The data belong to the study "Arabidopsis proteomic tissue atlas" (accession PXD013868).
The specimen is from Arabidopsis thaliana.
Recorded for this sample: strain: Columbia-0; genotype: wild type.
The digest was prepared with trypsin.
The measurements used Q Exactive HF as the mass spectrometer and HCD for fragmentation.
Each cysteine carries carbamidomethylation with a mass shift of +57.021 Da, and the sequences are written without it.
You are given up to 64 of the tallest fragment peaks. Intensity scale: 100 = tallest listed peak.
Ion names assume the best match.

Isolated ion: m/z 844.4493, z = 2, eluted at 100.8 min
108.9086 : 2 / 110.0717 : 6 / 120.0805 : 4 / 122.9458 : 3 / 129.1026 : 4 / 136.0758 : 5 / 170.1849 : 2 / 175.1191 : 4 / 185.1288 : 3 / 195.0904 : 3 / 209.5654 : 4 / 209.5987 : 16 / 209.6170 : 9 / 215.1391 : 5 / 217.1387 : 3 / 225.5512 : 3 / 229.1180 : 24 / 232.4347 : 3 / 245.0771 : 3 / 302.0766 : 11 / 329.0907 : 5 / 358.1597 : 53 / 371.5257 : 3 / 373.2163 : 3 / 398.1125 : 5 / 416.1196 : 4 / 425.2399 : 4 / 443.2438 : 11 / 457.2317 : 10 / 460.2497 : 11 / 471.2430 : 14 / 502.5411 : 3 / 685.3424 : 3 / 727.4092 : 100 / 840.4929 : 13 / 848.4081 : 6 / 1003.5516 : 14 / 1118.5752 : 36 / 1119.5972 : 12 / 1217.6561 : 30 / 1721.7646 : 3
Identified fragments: 175.1191 y1 +R, 373.2163 y3 +PT, 460.2497 y4 +S, 727.4092 y7 +PGL, 840.4929 y8 +I, 1003.5516 y9 +Y, 1118.5752 y10 +D, 1217.6561 y11 +V, 229.1180 b2 +LD, 358.1597 b3 +E, 471.2430 b4 +I, 685.3424 b6 +VD, 848.4081 b7 +Y, 245.0771 internal DE, 457.2317 internal DEIV, 136.0758 immonium Y
Best match: LDEIVDYIPGLSPTR, 0.99
Modifications: none; Molecular formula: C76H122N18O25; Precursor mass error: +0.7 ppm; Share of listed intensity explained: 72%; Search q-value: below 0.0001; Precursor neutral mass: 1686.884 Da; Order not shown by the fragments: L1-D2, P9-L11, P13-T14